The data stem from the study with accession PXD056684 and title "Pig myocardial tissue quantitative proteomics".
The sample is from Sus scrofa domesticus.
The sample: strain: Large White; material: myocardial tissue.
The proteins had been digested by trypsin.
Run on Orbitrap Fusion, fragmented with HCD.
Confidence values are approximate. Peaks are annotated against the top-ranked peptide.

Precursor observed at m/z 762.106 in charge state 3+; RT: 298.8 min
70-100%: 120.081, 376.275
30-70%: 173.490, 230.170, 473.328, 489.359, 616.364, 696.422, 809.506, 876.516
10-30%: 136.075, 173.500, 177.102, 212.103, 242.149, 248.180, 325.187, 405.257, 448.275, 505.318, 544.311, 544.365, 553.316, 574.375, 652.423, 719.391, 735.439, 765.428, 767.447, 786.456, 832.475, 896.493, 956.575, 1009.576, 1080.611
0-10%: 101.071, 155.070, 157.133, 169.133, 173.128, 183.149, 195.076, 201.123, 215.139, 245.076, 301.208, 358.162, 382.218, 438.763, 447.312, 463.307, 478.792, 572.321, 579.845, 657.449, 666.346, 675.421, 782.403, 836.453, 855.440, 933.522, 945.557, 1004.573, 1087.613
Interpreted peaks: 376.275 = y1, 120.081 = Imm-F, 230.170 = tag ion, 876.516 = b6, 616.364 = b4, 489.359 = y2, 652.423 = y3, 896.493 = y5, 767.447 = y4, 448.275 = b2, 136.075 = Imm-Y, 1080.611 = y7, 1009.576 = y6, 1004.573 = b7, 1087.613 = b8-H2O, 358.162 = int. LED, 301.208 = b1, 101.071 = Imm-Q
Rank 1: [TMT6plex]-AFPAFLQTVALEDYLK[TMT6plex]
Match probability: 99%
Next best: none
Monoisotopic mass: 2283.2921 Da
Backbone bonds with an ion: 12 of 15
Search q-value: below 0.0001
Observed mass: 2283.296 Da